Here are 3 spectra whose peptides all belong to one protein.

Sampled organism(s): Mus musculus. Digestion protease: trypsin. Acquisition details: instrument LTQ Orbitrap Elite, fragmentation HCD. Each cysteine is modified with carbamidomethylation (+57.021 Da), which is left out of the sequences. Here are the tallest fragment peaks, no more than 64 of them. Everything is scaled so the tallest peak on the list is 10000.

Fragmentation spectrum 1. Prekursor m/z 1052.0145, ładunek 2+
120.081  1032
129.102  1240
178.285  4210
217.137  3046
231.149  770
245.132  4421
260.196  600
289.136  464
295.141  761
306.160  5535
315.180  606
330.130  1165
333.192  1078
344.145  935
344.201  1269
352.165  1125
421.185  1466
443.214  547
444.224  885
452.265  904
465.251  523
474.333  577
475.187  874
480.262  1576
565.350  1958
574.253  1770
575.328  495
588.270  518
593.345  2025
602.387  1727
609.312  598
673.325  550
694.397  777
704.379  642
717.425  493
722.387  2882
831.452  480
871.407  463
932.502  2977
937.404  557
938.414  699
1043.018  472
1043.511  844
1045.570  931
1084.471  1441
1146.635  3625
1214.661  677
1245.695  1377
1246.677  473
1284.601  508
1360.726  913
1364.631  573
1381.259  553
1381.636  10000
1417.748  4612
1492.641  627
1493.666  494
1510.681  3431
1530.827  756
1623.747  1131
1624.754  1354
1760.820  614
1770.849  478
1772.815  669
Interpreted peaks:
306.160 y2 +MR
421.185 y3 +D
937.404 y8
1084.471 y9 +F
1284.601 y11 +TV
1381.636 y12 +P
1510.681 y13 +E
1770.849 y15 +FI
333.192 b3 +KGF
480.262 b4 +F
593.345 b5 +I
722.387 b6 +E
289.136 y2-NH3
1493.666 y13-NH3
315.180 b3-H2O
575.328 b5-H2O
704.379 b6-H2O
452.265 a4
565.350 a5
1043.018 prec-H2O(2+)
1043.511 prec-NH3(2+)
352.165 GFF internal
465.251 GFFI internal
120.081 Imm-F
Rank 1: KGFFIEPTVFSNVTDDMR (very high, 99%)
Probable second peptide in the scan: MLVDDIGDVTITNDGATILK/2 at m/z 1052.55, with b2 245.132, y2 260.196, b3 344.201, b5 574.253, y6 602.387, y8 831.452, y9 932.502, y11 1146.635, y13 1360.726, y14 1417.748

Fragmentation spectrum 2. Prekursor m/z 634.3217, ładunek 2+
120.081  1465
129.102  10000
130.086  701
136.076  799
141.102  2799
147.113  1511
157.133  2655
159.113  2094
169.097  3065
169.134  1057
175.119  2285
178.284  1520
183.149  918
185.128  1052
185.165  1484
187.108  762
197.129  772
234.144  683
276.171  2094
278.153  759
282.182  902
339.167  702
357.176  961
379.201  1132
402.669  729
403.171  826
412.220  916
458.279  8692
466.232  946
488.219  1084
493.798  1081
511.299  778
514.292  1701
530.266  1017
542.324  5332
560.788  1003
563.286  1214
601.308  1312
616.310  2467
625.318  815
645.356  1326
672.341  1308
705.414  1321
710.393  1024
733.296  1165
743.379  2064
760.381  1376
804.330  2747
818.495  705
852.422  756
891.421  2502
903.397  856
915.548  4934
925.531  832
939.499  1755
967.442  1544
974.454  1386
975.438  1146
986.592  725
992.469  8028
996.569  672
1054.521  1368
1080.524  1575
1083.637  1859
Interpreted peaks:
175.119 y1 +R
645.356 y5
760.381 y6 +D
891.421 y7 +M
992.469 y8 +T
560.788 y9(2+) +K
276.171 b2 +FK
974.454 y8-H2O
975.438 y8-NH3
625.318 prec-H2O(2+)
120.081 Imm-F
Rank 1: FKTMDEVIER (very high, 99%)

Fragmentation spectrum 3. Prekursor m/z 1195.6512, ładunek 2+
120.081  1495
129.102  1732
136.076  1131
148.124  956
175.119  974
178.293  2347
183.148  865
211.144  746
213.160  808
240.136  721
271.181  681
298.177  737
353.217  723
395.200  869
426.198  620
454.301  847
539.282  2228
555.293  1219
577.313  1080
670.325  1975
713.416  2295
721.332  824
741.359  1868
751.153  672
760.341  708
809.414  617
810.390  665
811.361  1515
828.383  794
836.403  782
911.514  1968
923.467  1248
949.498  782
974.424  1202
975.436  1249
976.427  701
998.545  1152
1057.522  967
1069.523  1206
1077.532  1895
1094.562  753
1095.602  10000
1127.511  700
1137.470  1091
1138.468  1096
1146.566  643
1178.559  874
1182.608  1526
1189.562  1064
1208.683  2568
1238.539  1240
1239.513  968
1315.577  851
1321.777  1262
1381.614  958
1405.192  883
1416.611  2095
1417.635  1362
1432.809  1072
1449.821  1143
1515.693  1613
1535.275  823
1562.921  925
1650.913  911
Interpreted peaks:
713.416 y6
911.514 y8 +PT
998.545 y9 +S
1095.602 y10 +P
1208.683 y11 +L
1321.777 y12 +L
1449.821 y13 +Q
1562.921 y14 +L
426.198 b5
539.282 b6 +L
670.325 b7 +M
741.359 b8 +A
828.383 b9 +S
1069.523 b11 +LQ
1182.608 b12 +L
129.102 y1-H2O
1432.809 y13-NH3
810.390 b9-H2O
923.467 b10-H2O
183.148 LP-CO internal
211.144 LP internal
298.177 LPS internal
353.217 PAAL internal
555.293 PAALMA internal
Rank 1: ADPAALMASLQLLPSPTPNLEIK (very high, 99%)

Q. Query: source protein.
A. Retinal dehydrogenase 2 (Aldh1a2, Q62148).

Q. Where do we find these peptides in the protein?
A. ADPAALMASLQLLPSPTPNLEIK (14-36), KGFFIEPTVFSNVTDDMR (395-412), FKTMDEVIER (428-437).

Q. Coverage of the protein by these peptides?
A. The coverage comes to 51 of 518 residues, or 10%.